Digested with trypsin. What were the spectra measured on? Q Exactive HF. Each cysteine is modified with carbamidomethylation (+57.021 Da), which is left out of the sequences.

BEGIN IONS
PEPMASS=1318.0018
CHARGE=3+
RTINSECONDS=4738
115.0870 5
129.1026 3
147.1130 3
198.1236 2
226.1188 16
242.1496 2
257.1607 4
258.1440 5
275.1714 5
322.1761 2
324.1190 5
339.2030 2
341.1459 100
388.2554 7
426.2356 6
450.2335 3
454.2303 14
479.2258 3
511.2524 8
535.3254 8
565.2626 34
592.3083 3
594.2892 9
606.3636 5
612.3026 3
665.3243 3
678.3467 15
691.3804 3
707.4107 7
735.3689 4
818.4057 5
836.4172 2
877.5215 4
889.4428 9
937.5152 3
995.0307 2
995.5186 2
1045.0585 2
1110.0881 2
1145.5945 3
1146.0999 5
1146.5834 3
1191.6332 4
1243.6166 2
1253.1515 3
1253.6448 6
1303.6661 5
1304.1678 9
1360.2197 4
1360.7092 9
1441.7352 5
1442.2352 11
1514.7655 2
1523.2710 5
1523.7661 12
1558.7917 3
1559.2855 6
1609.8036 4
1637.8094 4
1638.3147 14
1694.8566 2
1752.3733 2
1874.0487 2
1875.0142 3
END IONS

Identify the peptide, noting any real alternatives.
* (-17.03)-QLPQDLGTAYYLTSQAMVDNLALRDGQEGITAFLQK (confident, 99%)

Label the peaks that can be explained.
147.1130: y1, 275.1714: y2, 388.2554: y3, 535.3254: y4, 606.3636: y5, 707.4107: y6, 877.5215: y8, 1191.6332: y11, 937.5152: y17^2, 995.0307: y18^2, 1110.0881: y20^2, 1145.5945: y21^2, 1253.1515: y23^2, 1303.6661: y24^2, 1360.2197: y25^2, 1441.7352: y26^2, 1523.2710: y27^2, 1558.7917: y28^2, 1637.8094: y30^2, 322.1761: b3, 450.2335: b4, 565.2626: b5, 678.3467: b6, 735.3689: b7, 836.4172: b8, 129.1026: y1-H2O, 257.1607: y2-H2O, 258.1440: y2-NH3, 1514.7655: y27-NH3^2, 818.4057: b8-H2O, 889.4428: b9-H2O, 339.2030: internal LPQ, 341.1459: internal PQD, 454.2303: internal LPQD, 511.2524: internal AYYL, 612.3026: internal PQDLGT, 1146.0999: y21^2+i, 1253.6448: y23^2+i, 1304.1678: y24^2+i, 1442.2352: y26^2+i, 1523.7661: y27^2+i, 1559.2855: y28^2+i, 1638.3147: y30^2+i

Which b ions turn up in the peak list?
b3, b4, b5, b6, b7 and b8.

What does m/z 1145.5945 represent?
m/z 1145.5945 corresponds to y21^2, i.e. the last 21 residues (AMVDNLALRDGQEGITAFLQK), charge 2+.

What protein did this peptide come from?
Enoyl-CoA hydratase domain-containing protein 3, mitochondrial (ECHDC3, Q96DC8), residues 258 to 293.

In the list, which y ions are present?
y1, y2, y3, y4, y5, y6, y8, y11, y17, y18, y20, y21, y23, y24, y25, y26, y27, y28 and y30.